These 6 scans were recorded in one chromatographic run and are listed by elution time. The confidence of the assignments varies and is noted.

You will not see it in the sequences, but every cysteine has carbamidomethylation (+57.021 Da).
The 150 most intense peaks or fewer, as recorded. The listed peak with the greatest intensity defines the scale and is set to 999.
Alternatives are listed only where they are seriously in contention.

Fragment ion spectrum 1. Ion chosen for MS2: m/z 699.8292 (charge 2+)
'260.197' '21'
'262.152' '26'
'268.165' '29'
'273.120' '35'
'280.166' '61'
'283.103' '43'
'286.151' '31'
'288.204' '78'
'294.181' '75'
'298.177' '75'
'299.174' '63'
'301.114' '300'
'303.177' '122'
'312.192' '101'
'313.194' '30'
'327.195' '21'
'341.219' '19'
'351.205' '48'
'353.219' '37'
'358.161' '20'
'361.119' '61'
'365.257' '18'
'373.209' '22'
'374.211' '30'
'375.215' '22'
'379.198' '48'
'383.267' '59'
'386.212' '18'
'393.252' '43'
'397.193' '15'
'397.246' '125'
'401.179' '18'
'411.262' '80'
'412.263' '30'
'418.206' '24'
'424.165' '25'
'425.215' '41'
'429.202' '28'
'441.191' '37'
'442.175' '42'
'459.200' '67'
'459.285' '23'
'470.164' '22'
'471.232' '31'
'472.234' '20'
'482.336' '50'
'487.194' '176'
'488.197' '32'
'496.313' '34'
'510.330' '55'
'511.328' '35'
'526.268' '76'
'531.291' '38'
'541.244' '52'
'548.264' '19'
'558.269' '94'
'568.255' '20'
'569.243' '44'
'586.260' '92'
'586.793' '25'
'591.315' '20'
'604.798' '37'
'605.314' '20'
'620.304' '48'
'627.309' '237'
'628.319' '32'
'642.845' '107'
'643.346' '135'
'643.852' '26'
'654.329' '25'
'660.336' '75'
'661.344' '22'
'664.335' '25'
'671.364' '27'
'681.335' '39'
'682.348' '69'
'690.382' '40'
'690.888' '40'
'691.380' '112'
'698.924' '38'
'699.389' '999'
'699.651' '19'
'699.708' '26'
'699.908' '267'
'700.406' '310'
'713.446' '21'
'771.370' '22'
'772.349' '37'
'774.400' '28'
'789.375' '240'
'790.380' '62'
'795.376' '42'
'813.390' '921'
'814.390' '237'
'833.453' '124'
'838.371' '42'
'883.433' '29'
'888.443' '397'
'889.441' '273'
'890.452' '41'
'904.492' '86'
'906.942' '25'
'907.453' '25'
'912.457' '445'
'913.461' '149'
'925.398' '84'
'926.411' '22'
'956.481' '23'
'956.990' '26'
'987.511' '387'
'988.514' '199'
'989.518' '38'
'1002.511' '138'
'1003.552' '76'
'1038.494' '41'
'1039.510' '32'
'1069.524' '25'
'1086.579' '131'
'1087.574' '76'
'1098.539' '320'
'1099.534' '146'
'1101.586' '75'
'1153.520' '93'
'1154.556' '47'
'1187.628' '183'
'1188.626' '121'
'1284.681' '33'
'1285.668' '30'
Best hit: N[+0.9840]GQWVWTTYSR, probability 95%
Precursor mass error: +5.3 ppm
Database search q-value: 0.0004
Organism: Myxococcus xanthus
Peak identities:
262.15 y2+
273.12 a3+
283.10 b3-H2O+
301.11 b3+
425.22 y3+
459.20 a4+
470.16 b4-NH3+
471.23 int(GQWV)
472.23 int(WVW)
487.19 b4+
488.20 b4+ isotope
526.27 y4+
558.27 a5+
568.26 b5-H2O+
569.24 b5-NH3+
586.26 b5+
604.80 y9-H2O++
627.31 y5+
772.35 b6+
795.38 y6-H2O+
813.39 y6+
814.39 y6+ isotope
912.46 y7+
913.46 y7+ isotope
1098.54 y8+
1099.53 y8+ isotope

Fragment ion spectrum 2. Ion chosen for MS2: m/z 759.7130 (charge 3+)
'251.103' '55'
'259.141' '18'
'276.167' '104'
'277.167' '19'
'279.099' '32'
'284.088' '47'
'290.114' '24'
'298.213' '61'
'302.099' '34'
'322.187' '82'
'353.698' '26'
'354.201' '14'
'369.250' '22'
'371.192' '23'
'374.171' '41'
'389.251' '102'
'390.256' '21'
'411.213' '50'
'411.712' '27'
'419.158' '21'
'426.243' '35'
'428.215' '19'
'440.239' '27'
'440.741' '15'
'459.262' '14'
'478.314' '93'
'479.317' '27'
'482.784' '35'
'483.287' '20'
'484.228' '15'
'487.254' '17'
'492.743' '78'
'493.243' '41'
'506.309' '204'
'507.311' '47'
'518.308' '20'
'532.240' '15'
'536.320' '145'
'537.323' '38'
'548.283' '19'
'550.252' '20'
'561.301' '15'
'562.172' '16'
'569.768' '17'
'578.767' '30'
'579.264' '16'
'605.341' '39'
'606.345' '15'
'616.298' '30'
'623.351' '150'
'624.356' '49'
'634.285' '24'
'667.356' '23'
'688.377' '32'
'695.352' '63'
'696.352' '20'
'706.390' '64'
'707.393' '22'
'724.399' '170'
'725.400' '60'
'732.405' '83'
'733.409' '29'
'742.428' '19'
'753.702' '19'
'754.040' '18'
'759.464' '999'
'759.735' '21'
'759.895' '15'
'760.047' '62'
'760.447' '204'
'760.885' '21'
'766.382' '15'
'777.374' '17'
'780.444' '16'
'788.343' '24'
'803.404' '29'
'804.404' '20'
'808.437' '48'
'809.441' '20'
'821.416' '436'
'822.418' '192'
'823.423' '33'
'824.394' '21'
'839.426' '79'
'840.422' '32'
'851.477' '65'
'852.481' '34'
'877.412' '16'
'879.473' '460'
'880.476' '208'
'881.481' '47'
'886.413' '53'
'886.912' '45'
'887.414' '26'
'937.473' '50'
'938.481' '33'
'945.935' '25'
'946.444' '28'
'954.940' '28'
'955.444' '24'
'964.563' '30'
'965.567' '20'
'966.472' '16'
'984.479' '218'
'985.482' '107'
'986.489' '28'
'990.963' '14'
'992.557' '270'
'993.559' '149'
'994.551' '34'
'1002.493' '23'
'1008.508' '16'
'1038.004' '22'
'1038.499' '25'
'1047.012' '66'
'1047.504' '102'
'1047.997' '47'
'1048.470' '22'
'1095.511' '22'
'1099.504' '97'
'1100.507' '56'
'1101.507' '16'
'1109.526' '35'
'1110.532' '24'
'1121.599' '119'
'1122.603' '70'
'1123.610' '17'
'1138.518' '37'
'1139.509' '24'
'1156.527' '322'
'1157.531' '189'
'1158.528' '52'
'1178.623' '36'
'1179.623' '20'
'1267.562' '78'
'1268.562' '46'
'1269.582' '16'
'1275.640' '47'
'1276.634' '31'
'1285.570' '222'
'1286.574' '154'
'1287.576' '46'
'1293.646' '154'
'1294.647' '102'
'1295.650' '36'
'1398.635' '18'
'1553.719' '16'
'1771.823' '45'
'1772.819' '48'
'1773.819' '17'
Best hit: AILAHPEFIEGDYD[-18.0106]TSFLTR, probability 45%; AILAHPEFIEGDYDT[-18.0106]SFLTR, probability 40%
The peaks do not settle the modification site.
Organism: Myxococcus xanthus
Peak identities (top candidate):
251.10 int(DY-CO)
259.14 y2-NH3+
276.17 y2+
277.17 y2+ isotope
279.10 int(DY)
284.09 int(EGD-H2O)
298.21 b3+
302.10 int(EGD)
322.19 int(LAH)
353.70 y6-H2O++
354.20 y6-H2O++ isotope
369.25 b4+
374.17 int(PEF)
389.25 y3+
390.26 y3+ isotope
411.21 y7++
411.71 y7++ isotope
440.24 b8++
440.74 b8++ isotope
478.31 a5+
479.32 a5+ isotope
484.23 y8-NH3++
487.25 int(PEFI)
492.74 y8++
493.24 y8++ isotope
506.31 b5+
507.31 b5+ isotope
518.31 y4-H2O+
536.32 y4+
537.32 y4+ isotope
550.25 y9++
561.30 b10++
569.77 y10-H2O++
578.77 y10++
579.26 y10++ isotope
605.34 y5-H2O+
606.35 y5-H2O+ isotope
616.30 int(PEFIE)
623.35 y5+
624.36 y5+ isotope
634.29 y11-H2O++
706.39 y6-H2O+
707.39 y6-H2O+ isotope
724.40 y6+
725.40 y6+ isotope
732.41 b7+
733.41 b7+ isotope
753.70 precursor-H2O+++
754.04 precursor-H2O+++ isotope
777.37 b14++
803.40 y7-H2O+
804.40 y7-H2O+ isotope
821.42 y7+
822.42 y7+ isotope
823.42 y7+ 2nd isotope
851.48 a8+
852.48 a8+ isotope
877.41 y15-H2O++
879.47 b8+
880.48 b8+ isotope
881.48 b8+ 2nd isotope
886.41 y15++
886.91 y15++ isotope
887.41 y15++ 2nd isotope
945.94 y16-H2O++
946.44 y16-H2O++ isotope
954.94 y16++
955.44 y16++ isotope
964.56 a9+
965.57 a9+ isotope
966.47 y8-H2O+
984.48 y8+
985.48 y8+ isotope
986.49 y8+ 2nd isotope
992.56 b9+
993.56 b9+ isotope
1038.00 y18-H2O++
1038.50 y18-H2O++ isotope
1047.01 y18++
1099.50 y9+
1100.51 y9+ isotope
1101.51 y9+ 2nd isotope
1121.60 b10+
1122.60 b10+ isotope
1123.61 b10+ 2nd isotope
1138.52 y10-H2O+
1156.53 y10+
1157.53 y10+ isotope
1158.53 y10+ 2nd isotope
1178.62 b11+
1179.62 b11+ isotope
1267.56 y11-H2O+
1268.56 y11-H2O+ isotope
1275.64 b12-H2O+
1276.63 b12-H2O+ isotope
1285.57 y11+
1286.57 y11+ isotope
1287.58 y11+ 2nd isotope
1293.65 b12+
1294.65 b12+ isotope
1295.65 b12+ 2nd isotope
1553.72 b14+
1771.82 y15+
1772.82 y15+ isotope
1773.82 y15+ 2nd isotope

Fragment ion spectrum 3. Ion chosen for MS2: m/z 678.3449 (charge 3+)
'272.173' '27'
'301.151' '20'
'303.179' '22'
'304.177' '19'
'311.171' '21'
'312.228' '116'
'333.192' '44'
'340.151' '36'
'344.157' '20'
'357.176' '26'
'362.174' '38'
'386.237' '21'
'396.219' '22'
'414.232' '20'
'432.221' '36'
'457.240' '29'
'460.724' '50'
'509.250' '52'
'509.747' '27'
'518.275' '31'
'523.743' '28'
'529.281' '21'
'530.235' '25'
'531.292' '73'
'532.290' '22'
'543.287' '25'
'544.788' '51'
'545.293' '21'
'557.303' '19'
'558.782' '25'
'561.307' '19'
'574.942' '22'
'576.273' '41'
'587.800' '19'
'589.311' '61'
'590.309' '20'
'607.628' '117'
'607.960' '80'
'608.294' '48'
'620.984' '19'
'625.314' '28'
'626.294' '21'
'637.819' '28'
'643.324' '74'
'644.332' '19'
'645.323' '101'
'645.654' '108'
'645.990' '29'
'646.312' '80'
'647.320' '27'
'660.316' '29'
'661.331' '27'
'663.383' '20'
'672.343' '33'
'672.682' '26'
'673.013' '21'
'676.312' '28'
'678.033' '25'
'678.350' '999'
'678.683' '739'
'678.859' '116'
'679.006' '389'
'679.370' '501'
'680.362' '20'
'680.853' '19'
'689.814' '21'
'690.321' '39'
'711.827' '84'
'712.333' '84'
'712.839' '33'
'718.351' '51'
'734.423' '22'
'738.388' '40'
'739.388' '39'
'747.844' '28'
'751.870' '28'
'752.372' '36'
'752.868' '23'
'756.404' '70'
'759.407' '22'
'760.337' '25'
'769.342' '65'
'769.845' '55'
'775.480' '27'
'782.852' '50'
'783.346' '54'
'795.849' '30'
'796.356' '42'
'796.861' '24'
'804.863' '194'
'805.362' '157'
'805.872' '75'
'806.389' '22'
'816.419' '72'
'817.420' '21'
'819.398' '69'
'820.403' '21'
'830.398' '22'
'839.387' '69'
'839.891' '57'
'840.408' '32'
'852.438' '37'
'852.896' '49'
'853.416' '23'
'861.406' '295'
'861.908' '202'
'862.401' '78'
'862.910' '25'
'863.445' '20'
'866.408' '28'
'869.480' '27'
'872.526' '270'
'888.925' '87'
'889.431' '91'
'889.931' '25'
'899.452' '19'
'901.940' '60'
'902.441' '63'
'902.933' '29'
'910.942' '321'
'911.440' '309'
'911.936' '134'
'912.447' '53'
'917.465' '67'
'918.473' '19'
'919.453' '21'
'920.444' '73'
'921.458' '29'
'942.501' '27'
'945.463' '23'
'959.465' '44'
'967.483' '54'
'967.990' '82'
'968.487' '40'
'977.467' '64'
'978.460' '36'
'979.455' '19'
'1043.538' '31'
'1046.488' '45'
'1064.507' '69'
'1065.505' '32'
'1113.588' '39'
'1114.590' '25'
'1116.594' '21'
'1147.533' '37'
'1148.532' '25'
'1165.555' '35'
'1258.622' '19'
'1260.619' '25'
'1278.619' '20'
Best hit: VLVLADAAEPVTGIDVEGAR plus a calcium ion in place of two protons (+37.947 Da), site not determined, probability 90%
Organism: Myxococcus xanthus
Peak identities:
303.18 y3+
312.23 b3+
357.18 int(VEGA)
432.22 y4+
531.29 y5+
557.30 y11++
607.63 y18+++
607.96 y18+++ isotope
608.29 y18+++ 2nd isotope
645.32 y19+++
645.65 y19+++ isotope
645.99 y19+++ 2nd isotope
646.31 y6+
647.32 y6+ isotope
672.34 precursor-H2O+++
672.68 precursor-H2O+++ isotope
673.01 precursor-H2O+++ 2nd isotope
676.31 y13++
678.35 precursor+++
678.68 precursor+++ isotope
711.83 y14++
712.33 y14++ isotope
712.84 y14++ 2nd isotope
759.41 y7+
760.34 y15-H2O++
769.34 y15++
769.85 y15++ isotope
795.85 y16-H2O++
796.36 y16-NH3++
796.86 y16-NH3++ isotope
804.86 y16++
805.36 y16++ isotope
816.42 y8+
817.42 y8+ isotope
852.90 y17-NH3++
861.41 y17++
861.91 y17++ isotope
899.45 y9-H2O+
901.94 y18-H2O++
902.44 y18-H2O++ isotope
910.94 y18++
911.44 y18++ isotope
911.94 y18++ 2nd isotope
917.47 y9+
918.47 y9+ isotope
920.44 b9+
967.48 y19++
967.99 y19++ isotope
968.49 y19++ 2nd isotope
1113.59 y11+
1114.59 y11+ isotope

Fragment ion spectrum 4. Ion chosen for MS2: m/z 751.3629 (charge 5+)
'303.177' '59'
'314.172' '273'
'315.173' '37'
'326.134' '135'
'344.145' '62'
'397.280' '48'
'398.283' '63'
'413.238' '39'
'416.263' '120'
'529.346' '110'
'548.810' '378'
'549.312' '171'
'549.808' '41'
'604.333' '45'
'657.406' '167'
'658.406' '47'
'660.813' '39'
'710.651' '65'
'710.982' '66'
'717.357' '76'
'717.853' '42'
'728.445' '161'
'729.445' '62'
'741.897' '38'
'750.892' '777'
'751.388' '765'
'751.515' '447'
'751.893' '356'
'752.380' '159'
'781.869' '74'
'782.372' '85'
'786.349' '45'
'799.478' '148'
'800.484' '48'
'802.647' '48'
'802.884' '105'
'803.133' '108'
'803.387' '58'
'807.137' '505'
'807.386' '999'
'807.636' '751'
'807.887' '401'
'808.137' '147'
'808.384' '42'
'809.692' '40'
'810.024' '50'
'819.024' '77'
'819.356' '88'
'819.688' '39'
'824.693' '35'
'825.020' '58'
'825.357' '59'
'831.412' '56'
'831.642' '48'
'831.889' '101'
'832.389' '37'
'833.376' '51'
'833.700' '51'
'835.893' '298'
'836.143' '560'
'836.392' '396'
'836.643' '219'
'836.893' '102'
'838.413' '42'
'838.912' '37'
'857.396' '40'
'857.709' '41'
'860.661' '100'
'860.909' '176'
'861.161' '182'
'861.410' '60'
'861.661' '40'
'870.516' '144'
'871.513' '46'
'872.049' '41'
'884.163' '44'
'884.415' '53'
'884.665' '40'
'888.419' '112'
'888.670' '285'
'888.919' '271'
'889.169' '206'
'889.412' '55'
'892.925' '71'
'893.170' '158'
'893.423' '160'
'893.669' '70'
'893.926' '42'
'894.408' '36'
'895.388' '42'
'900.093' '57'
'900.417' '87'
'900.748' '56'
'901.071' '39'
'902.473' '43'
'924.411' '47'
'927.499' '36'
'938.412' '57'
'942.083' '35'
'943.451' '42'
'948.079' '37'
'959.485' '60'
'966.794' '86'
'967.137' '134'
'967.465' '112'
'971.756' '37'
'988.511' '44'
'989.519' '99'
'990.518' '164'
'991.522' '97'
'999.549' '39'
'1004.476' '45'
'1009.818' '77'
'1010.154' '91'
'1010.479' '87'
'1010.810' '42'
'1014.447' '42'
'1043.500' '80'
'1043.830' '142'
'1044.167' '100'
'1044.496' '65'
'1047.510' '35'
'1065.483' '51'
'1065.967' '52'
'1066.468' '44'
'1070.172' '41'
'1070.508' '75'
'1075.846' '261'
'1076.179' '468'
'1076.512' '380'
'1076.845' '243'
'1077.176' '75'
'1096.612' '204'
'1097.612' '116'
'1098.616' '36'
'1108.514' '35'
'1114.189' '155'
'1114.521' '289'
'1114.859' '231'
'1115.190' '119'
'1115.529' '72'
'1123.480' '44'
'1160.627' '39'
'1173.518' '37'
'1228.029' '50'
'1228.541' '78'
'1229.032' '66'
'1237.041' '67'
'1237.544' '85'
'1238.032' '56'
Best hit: AIEVDPTEAEAHRDAALCQLELGEPEAAAQLLQR and a calcium ion in place of two protons (+37.947 Da), position not fixed by the fragments, probability 90%
Organism: Myxococcus xanthus
Peak identities:
303.18 y2+
314.17 b3+
315.17 b3+ isotope
326.13 int(EVD-H2O)
344.15 int(EVD)
413.24 b4+
416.26 y3+
529.35 y4+
548.81 y10++
549.31 y10++ isotope
657.41 y5+
658.41 y5+ isotope
660.81 y12++
717.36 y13++
717.85 y13++ isotope
728.45 y6+
729.45 y6+ isotope
781.87 y14++
782.37 y14++ isotope
799.48 y7+
800.48 y7+ isotope
838.41 y15++
838.91 y15++ isotope
870.52 y8+
871.51 y8+ isotope
900.09 y24+++
966.79 y26+++
967.14 y26+++ isotope
967.47 y26+++ 2nd isotope
999.55 y9+
1009.82 y27+++
1010.15 y27+++ isotope
1010.48 y27+++ 2nd isotope
1010.81 y27+++ 3rd isotope
1043.50 y28+++
1043.83 y28+++ isotope
1044.17 y28+++ 2nd isotope
1044.50 y28+++ 3rd isotope
1075.85 y29+++
1076.18 y29+++ isotope
1076.51 y29+++ 2nd isotope
1076.85 y29+++ 3rd isotope
1096.61 y10+
1097.61 y10+ isotope
1098.62 y10+ 2nd isotope
1108.51 b11-H2O+
1114.19 y30+++
1114.52 y30+++ isotope
1114.86 y30+++ 2nd isotope
1115.19 y30+++ 3rd isotope

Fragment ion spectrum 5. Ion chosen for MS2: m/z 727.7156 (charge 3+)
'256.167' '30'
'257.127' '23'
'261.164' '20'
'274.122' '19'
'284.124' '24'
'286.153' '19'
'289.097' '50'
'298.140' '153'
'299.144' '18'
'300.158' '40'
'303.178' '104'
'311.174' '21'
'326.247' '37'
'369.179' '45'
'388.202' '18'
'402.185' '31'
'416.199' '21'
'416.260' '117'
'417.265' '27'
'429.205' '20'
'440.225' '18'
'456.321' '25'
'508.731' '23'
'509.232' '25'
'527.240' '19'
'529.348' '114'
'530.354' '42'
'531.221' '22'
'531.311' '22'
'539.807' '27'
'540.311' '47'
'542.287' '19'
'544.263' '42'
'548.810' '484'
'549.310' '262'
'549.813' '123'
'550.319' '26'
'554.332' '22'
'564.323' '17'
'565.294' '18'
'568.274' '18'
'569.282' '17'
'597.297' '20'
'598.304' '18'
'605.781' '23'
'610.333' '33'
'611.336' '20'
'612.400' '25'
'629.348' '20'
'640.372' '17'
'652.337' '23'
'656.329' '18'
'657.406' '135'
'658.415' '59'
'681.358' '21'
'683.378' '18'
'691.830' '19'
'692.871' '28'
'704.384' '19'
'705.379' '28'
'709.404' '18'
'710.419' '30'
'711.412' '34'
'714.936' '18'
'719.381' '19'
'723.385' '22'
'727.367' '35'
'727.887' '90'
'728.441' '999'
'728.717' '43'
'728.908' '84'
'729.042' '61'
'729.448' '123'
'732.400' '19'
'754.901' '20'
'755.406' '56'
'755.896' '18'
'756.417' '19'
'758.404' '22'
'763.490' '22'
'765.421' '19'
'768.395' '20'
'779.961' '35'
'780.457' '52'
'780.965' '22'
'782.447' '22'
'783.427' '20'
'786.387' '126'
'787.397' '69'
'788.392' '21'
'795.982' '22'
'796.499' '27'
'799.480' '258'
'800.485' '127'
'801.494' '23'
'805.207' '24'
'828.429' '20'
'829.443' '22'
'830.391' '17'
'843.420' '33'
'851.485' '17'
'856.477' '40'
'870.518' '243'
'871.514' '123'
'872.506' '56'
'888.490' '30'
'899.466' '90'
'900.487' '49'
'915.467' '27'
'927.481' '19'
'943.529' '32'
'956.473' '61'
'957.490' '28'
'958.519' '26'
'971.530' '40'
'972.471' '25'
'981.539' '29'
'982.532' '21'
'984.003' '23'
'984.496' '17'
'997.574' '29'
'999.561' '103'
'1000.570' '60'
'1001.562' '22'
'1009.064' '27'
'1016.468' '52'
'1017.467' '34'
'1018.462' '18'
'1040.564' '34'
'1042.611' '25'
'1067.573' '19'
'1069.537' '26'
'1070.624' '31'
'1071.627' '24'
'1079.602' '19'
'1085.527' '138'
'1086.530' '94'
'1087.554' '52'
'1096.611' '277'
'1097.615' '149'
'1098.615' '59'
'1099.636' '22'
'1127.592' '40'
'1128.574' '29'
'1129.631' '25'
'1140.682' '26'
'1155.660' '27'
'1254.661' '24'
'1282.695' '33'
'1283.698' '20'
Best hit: AALCQLELGEPEAAAQLLQR, probability 99%
Precursor mass error: -0.4 ppm
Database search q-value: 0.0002
Organism: Myxococcus xanthus
Peak identities:
256.17 b3+
274.12 int(LC)
284.12 int(GEP)
286.15 y2-NH3+
289.10 int(CQ)
298.14 int(PEA)
299.14 int(PEA) isotope
300.16 int(ELG)
303.18 y2+
369.18 int(PEAA)
388.20 a4+
402.19 int(LCQ)
416.20 b4+
416.26 y3+
417.27 y3+ isotope
529.35 y4+
530.35 y4+ isotope
531.22 int(CQLE)
539.81 y10-H2O++
544.26 b5+
548.81 y10++
549.31 y10++ isotope
549.81 y10++ 2nd isotope
550.32 y10++ 3rd isotope
568.27 int(PEAAAQ)
640.37 y5-NH3+
657.41 y5+
658.42 y5+ isotope
711.41 y6-NH3+
782.45 y7-NH3+
786.39 b7+
787.40 b7+ isotope
799.48 y7+
800.49 y7+ isotope
801.49 y7+ 2nd isotope
870.52 y8+
871.51 y8+ isotope
899.47 b8+
981.54 y9-H2O+
999.56 y9+
1000.57 y9+ isotope
1079.60 y10-NH3+
1085.53 b10+
1086.53 b10+ isotope
1096.61 y10+
1097.62 y10+ isotope
1098.62 y10+ 2nd isotope
1282.70 y12+
1283.70 y12+ isotope

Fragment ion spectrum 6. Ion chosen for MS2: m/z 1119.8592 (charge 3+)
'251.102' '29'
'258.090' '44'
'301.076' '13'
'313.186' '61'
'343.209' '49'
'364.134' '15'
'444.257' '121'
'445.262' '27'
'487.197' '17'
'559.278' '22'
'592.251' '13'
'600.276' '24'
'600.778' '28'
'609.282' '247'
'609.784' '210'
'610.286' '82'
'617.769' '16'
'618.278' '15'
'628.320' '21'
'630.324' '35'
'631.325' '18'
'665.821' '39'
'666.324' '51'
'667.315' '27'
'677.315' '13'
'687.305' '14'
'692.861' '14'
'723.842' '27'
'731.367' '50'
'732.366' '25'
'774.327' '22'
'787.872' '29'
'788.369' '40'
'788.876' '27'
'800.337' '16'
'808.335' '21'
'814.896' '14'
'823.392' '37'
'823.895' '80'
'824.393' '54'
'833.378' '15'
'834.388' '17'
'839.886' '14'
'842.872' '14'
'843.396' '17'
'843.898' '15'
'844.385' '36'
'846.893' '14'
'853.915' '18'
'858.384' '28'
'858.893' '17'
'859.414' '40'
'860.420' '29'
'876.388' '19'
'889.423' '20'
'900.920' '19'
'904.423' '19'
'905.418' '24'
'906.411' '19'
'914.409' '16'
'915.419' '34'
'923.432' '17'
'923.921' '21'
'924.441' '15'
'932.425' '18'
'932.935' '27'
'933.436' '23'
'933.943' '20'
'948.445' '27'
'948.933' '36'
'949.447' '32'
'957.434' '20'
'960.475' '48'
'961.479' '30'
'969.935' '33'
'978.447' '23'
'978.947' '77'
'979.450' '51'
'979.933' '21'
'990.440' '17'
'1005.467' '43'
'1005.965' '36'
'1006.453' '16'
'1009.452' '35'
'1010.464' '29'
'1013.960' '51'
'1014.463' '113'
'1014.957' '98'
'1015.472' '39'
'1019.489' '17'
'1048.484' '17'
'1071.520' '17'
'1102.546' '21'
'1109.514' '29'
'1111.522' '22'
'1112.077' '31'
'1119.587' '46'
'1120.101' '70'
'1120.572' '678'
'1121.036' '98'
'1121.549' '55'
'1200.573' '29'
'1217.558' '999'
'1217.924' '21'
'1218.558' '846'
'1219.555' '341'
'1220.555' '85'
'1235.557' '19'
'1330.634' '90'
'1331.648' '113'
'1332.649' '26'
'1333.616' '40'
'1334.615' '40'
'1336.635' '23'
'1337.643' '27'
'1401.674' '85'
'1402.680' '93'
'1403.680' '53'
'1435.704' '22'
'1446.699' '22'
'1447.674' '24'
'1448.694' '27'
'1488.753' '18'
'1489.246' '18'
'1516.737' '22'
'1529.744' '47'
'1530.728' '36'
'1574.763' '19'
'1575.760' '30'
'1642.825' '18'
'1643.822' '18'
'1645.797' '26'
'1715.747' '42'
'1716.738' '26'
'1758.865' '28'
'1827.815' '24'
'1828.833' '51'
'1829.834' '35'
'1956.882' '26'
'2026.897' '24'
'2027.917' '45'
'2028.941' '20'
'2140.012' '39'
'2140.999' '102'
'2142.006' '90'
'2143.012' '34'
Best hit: YSMPFFVHPYADCVLQALPCTQTADTPAR at M+1, probability 99%
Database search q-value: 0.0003
Organism: Myxococcus xanthus
Peak identities:
251.10 b2+
258.09 int(PC)
313.19 int(LQA)
343.21 y3+
364.13 b3-H2O+
444.26 y4+
445.26 y4+ isotope
487.20 int(PCTQ)
559.28 y5+
600.28 y11-H2O++
600.78 y11-NH3++
609.28 y11++
609.78 y11++ isotope
610.29 y11++ 2nd isotope
628.32 int(PFFVH)
630.32 y6+
631.33 y6+ isotope
665.82 y12++
666.32 y12++ isotope
731.37 y7+
732.37 y7+ isotope
808.34 b13++
859.41 y8+
860.42 y8+ isotope
905.42 b15-H2O++
914.41 b15++
960.48 y9+
961.48 y9+ isotope
969.94 b16-NH3++
978.45 b16++
978.95 b16++ isotope
979.45 b16++ 2nd isotope
1005.47 b17-NH3++
1005.97 b17-NH3++ isotope
1009.45 b8+
1010.46 b8+ isotope
1013.96 b17++
1014.46 b17++ isotope
1014.96 b17++ 2nd isotope
1217.56 y11+
1218.56 y11+ isotope
1219.56 y11+ 2nd isotope
1220.56 y11+ 3rd isotope
1330.63 y12+
1331.65 y12+ isotope
1332.65 y12+ 2nd isotope
1401.67 y13+
1402.68 y13+ isotope
1403.68 y13+ 2nd isotope
1529.74 y14+
1642.83 y15+
1643.82 y15+ isotope
1827.82 b15+
1828.83 b15+ isotope
1829.83 b15+ 2nd isotope
2026.90 b17+
2027.92 b17+ isotope
2140.01 b18+
2141.00 b18+ isotope
2142.01 b18+ 2nd isotope
2143.01 b18+ 3rd isotope

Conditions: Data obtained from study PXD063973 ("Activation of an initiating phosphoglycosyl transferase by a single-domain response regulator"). Organism of origin: Myxococcus xanthus DK 1622. Sample conditions: strain: DK1622 background; material: cells. Proteins were digested with trypsin. For these measurements the instrument was Orbitrap Exploris 480 and fragmentation was done by HCD.